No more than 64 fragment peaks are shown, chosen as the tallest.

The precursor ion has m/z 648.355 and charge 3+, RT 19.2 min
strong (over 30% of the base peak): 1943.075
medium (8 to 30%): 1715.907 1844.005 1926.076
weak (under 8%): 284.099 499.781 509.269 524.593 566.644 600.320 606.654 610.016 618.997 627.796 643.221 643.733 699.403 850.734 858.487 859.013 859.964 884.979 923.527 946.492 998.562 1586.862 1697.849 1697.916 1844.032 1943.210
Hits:
#1 VKEGDRVTIGQC(+57.02)RPLSK | high
PTMs: carbamidomethylation on C12
Calculated monoisotopic mass: 1942.0418 Da
Intensity explained: 72%
Cleavages seen: 3 of 16
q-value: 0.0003
Protein match: Small ribosomal subunit protein uS17y (RPS11B, O65569)
Location: 118-134
Taxon: Arabidopsis thaliana
Observed mass: 1942.043 Da
Assignments:
m/z 699.403: y_12-NH3(2+)
m/z 1586.862: y_14
m/z 1715.907: y_15
m/z 1844.005: y_16
m/z 1943.075: precursor

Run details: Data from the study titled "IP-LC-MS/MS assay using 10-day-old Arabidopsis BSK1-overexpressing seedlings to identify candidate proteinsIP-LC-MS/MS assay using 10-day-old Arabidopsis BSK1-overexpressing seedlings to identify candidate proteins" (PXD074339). The sample was prepared from Arabidopsis thaliana. Sample details: material: seedlings; time: 10 days; extract: anti-GFP immunoprecipitation. Enzyme: trypsin. Fragmentation was carried out by CID, with timsTOF Pro as the instrument.